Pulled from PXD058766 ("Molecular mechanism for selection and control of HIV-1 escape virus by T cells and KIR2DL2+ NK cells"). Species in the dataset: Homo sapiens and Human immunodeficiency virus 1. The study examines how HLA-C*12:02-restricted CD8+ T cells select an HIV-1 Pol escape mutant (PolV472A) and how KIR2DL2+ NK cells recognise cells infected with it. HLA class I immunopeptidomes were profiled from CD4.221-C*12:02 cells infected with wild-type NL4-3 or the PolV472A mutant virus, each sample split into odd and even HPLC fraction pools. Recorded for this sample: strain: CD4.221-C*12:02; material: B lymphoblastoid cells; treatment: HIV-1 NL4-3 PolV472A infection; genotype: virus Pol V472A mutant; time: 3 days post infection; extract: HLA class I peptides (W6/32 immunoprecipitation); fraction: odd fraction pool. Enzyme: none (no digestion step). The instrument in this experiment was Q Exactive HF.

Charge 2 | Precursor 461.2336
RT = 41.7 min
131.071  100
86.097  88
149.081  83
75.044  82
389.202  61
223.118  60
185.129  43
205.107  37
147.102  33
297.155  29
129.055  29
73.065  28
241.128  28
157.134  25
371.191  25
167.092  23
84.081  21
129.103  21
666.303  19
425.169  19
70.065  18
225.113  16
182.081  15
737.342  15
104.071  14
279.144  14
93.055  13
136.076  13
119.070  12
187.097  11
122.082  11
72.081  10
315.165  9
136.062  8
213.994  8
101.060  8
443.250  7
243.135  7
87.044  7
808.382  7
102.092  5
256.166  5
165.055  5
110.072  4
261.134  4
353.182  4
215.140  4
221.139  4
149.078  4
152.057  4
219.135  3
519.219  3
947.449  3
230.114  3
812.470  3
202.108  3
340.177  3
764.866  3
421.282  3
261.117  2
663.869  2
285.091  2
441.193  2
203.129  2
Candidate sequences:
1. LAAPRGACY [secure]
Molecular formula: C40H64N12O11S
Theoretical neutral mass: 920.4538 Da
Cleavages seen: 5 of 8
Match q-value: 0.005
Protein match: All-trans-retinol 13,14-reductase (RETSAT, Q6NUM9)
Position in protein: 527-535
Observed mass: 920.453 Da
Residues whose order the peaks leave open: P4-A7
Fragment ions:
ion	m/z
y_1	182.081
y_2	285.091
y_6	666.303
y_7	737.342
y_8	808.382
b_2	185.129
b_3	256.166
a_2	157.134
immonium P	70.065
immonium L/I	86.097
immonium Y	136.076